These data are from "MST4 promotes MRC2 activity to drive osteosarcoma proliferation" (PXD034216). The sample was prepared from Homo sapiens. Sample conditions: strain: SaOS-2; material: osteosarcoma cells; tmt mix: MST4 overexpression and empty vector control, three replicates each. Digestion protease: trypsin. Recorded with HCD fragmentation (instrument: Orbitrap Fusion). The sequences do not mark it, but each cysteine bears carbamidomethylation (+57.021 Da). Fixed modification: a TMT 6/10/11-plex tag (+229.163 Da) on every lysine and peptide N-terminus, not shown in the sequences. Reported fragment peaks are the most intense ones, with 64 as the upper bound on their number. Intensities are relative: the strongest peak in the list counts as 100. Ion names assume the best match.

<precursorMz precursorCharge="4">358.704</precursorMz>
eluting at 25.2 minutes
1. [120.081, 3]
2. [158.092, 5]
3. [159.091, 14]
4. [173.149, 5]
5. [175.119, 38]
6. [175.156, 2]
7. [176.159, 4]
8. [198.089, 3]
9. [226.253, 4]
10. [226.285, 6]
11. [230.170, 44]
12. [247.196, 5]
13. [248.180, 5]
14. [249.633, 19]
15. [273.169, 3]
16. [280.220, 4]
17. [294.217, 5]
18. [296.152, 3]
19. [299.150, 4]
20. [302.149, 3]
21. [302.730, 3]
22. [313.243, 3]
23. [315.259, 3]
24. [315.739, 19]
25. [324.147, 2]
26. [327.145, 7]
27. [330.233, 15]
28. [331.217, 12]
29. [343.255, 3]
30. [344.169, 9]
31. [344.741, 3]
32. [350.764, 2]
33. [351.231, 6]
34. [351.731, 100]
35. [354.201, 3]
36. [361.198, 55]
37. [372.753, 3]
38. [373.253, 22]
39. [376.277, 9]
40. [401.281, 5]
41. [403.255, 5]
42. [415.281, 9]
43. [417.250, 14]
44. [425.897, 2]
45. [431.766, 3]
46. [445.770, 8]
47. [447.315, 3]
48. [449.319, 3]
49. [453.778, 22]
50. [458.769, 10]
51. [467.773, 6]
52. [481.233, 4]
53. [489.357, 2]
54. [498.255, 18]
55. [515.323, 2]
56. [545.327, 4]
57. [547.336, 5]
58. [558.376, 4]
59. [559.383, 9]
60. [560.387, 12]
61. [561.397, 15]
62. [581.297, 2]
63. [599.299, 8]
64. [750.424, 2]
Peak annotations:
175.119  y(1)
361.198  y(2)
498.255  y(3)
249.633  y(3)²⁺
599.299  y(4)
294.217  b(1)²⁺
351.731  b(2)²⁺
417.250  b(3)²⁺
467.773  b(4)²⁺
158.092  y(1)-NH3
344.169  y(2)-NH3
481.233  y(3)-NH3
581.297  y(4)-H2O
458.769  b(4)-H2O²⁺
354.201  p-H2O⁴⁺
296.152  internal-HW-CO
324.147  internal-HW
159.091  imm. W
230.170  tag ion
Sequence: KDMTHWR (very high)
Modified residues: only the fixed ones
Calculated monoisotopic mass: 1430.7858 Da
Explained intensity: 57%
Cleavages seen: 6 of 6
Protein match: Dedicator of cytokinesis protein 7 (DOCK7, Q96N67)
Protein positions: 1446-1452
Measured neutral mass: 1430.787 Da
Order not shown by the fragments: none